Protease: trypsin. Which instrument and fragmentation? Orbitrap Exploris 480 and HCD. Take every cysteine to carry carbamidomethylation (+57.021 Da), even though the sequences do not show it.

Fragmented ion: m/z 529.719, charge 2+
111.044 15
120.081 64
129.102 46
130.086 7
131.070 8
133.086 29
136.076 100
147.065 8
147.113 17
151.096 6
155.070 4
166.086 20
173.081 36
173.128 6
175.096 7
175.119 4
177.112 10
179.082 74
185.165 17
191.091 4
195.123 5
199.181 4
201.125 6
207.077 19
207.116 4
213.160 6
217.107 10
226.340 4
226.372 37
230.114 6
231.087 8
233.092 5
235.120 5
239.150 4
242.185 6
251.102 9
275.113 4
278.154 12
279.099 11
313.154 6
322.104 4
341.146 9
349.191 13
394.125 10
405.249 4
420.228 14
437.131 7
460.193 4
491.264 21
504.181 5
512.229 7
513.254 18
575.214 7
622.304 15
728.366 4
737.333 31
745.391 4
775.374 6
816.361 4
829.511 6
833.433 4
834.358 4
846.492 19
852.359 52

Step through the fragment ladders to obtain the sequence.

At charge 2+, a precursor m/z of 529.719 gives a neutral mass of 1057.423 Da.

Beginning at water plus a proton (19.018), read the y ions from the C-terminus:
y1 147.113: +128.095 = K
y2 278.154: +131.041 = M
y3 349.191: +71.037 = A
y4 420.228: +71.037 = A
y5 491.264: +71.036 = A
y6 622.304: +131.040 = M
y7 737.333: +115.029 = D
y8 852.359: +115.026 = D
Difference between MH+ and the last y ion: 206.07 = Y with the terminal +43.01

b series, read from the N-terminus, beginning at a proton (1.007):
b1 207.077: +206.070 = Y with the terminal +43.01
b2 322.104: +115.027 = D
b3 437.131: +115.027 = D

The spectrum is assigned to (+43.01)-YDDMAAAMK, calculated mass 1057.421 Da.

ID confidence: 85%
Assigned peaks: 129.102 is y1-H2O, 130.086 is y1-NH3, 136.076 is immonium Y, 147.113 is y1, 179.082 is a1, 207.077 is b1, 278.154 is y2, 322.104 is b2, 349.191 is y3, 420.228 is y4, 437.131 is b3, 491.264 is y5, 622.304 is y6, 737.333 is y7, 852.359 is y8